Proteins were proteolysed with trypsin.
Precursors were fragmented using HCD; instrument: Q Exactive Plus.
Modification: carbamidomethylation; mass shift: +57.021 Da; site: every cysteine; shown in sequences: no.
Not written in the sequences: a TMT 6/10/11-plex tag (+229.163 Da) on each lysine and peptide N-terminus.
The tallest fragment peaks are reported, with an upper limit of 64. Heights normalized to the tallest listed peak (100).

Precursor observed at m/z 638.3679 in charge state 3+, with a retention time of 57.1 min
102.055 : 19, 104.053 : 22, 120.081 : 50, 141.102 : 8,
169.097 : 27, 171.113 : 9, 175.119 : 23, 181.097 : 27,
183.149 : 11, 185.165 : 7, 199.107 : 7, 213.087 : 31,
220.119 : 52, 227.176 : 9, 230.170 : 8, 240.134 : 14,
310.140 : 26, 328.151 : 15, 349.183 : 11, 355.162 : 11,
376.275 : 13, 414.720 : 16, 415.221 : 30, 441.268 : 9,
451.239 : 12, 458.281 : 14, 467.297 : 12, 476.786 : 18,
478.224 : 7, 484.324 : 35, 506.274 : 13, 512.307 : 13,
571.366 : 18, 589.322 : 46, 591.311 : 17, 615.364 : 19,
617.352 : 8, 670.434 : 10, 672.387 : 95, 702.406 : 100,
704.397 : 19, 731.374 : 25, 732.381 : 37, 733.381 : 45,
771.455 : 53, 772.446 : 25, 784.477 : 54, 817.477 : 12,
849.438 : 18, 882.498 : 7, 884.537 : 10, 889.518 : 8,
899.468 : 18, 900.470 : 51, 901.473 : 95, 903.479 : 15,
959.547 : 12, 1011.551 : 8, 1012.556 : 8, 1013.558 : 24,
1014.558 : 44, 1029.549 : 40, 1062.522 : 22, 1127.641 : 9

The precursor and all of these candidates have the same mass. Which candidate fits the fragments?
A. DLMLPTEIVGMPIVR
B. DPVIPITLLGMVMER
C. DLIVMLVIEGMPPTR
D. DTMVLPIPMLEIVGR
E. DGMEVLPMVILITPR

Answer: A
The b and y ions that match come to 10 for A, 1 for B, 5 for C, 1 for D and 1 for E.

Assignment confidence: secure, 99%
Peak labels: y1 = 175.12, y4 = 484.32, y5 = 615.36, y6 = 672.39, y7 = 771.46, y8 = 884.54, b2 = 458.28, b3 = 589.32, b4 = 702.41, b7 = 1029.55, y4-17 = 467.30, b6-18 = 882.50, internal-PTE-18 = 310.14, internal-PTE = 328.15, immonium E = 102.06, immonium M = 104.05, intact tag = 230.17